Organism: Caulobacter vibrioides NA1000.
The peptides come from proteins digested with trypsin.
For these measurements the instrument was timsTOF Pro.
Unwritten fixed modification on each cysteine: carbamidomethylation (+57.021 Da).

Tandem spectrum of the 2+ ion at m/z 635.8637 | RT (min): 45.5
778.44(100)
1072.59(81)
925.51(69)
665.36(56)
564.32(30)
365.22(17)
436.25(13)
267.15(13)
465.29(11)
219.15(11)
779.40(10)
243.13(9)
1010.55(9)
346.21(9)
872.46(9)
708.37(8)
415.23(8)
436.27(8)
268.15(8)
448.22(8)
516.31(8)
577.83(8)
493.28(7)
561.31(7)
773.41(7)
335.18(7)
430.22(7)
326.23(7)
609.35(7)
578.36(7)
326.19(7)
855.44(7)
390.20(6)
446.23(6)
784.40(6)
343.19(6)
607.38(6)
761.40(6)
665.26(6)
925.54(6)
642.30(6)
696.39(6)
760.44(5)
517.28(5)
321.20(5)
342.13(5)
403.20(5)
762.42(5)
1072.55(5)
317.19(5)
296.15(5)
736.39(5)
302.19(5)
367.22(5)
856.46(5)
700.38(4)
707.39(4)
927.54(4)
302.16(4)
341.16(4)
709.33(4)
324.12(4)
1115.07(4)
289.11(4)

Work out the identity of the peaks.
mz,ion
365.22,y3+ +FAK
436.25,y4+ +A
564.32,y5+ +Q
665.36,y6+ +T
778.44,y7+ +L
925.51,y8+ +F
1072.59,y9+ +F
346.21,b3+ +VVF
493.28,b4+ +F
760.44,y7-H2O+
465.29,a4+
343.19,int. LTQ
448.22,int. TQAF

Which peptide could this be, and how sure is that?
VVFFLTQAFAK
Conf.: 0.99

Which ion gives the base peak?
What appears at m/z 778.44 is y7+, namely the last 7 residues (LTQAFAK), charge 1+.

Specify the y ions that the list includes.
y3, y4, y5, y6, y7, y8 and y9.